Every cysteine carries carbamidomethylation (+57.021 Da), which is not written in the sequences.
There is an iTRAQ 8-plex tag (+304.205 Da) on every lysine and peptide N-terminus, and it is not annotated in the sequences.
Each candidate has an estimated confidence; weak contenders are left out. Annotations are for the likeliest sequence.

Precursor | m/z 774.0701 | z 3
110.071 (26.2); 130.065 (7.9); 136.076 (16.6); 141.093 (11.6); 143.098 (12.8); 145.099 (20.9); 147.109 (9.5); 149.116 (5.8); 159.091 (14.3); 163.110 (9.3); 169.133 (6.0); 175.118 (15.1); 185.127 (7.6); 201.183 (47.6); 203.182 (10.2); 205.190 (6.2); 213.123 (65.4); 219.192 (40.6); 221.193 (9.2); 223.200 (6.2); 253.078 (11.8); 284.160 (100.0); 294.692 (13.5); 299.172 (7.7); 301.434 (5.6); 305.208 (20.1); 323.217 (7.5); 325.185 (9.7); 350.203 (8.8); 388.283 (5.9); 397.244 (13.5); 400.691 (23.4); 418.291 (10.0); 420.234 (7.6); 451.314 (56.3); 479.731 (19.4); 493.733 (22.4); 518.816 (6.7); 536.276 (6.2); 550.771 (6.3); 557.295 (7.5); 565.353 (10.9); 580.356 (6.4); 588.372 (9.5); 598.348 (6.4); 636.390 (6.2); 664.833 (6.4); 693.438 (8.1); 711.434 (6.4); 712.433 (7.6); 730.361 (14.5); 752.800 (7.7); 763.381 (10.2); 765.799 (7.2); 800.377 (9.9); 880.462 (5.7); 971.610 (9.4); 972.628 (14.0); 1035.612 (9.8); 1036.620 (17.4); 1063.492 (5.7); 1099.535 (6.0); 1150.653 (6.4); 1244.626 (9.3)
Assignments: 451.314 [y1], 110.071 [imm. H], 400.691 [b4++], 493.733 [b5++], 305.208 [tag ion], 159.091 [imm. W], 565.353 [y2], 800.377 [b4], 420.234 [b1], 557.295 [b2], 636.390 [y3], 1099.535 [b6], 880.462 [y5]
Best candidate: DHENWIIDLDEANK (0.99)
Modifications: only the fixed ones; Elemental formula: C88[13C]14H158N26[15N]2O33; Matched intensity: 24%; Species: Penaeus vannamei; Peptide ends: one end was not made by the enzyme; Residues whose order the peaks leave open: E3-N4, I7-L9, D10-E11

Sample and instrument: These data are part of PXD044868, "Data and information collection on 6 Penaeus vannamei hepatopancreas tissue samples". The sample is from Penaeus vannamei. Recorded for this sample: material: hepatopancreas; treatment: white spot syndrome virus infection; time: 12 h post infection. Proteins were digested with trypsin. The mass spectrometer used for acquisition was Q Exactive HF.